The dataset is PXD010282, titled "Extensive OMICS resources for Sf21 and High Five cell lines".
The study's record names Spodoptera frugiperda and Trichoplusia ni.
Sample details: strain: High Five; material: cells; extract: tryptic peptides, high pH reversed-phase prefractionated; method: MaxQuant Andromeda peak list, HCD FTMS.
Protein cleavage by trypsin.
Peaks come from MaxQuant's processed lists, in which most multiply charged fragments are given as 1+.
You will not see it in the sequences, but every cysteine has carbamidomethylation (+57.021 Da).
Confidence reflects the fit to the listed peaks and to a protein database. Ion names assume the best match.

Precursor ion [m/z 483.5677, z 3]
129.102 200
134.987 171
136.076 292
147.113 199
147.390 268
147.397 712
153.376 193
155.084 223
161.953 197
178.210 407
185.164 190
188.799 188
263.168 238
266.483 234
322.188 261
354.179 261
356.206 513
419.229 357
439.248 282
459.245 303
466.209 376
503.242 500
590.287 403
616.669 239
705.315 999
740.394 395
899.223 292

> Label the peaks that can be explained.
705.315,y5
356.206,b3
503.242,b4
590.287,y4
459.245,y3
322.188,y2

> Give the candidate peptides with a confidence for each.
RAQM[Oxidation]LQDMHFR
Estimated confidence: 0.99